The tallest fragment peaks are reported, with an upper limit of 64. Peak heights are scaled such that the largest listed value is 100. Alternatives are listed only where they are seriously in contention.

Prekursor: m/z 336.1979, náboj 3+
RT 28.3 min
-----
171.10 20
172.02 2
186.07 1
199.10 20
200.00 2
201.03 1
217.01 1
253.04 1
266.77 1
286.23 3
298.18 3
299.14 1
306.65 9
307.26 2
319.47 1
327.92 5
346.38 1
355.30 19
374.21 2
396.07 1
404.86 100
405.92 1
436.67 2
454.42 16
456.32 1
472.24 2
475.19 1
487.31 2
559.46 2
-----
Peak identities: y5²⁺ 306.65 | y6²⁺ +P 355.30 | y7²⁺ +V 404.86 | y8²⁺ +V 454.42 | b2 +VV 199.10 | b3 +V 298.18 | a2 171.10
Candidates:
- VVVPHNVSR (99%)
Mods: none
Chemical formula: C44H75N15O12
Calculated monoisotopic mass: 1005.5720 Da
Precursor error: -0.1 ppm
Intensity explained: 83%
Bonds covered: 4 of 8
Neutral mass: 1005.572 Da
Residues the ladder does not order: H5-R9

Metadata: Sample: Thermaerobacillus caldiproteolyticus. Recorded for this sample: strain: 1A02591; material: culture supernatant (secretome); medium: casein medium (0.3% casein, 0.2% yeast extract, artificial seawater, pH 7.5); time: 12 h growth at 55°C; extract: TCA/acetone precipitated proteins, trypsin digest; genome: JAEILW000000000. Digestion was done with trypsin. The measurements used LTQ Orbitrap Elite as the mass spectrometer and CID for fragmentation. Fragment tolerance: 0.5 m/z.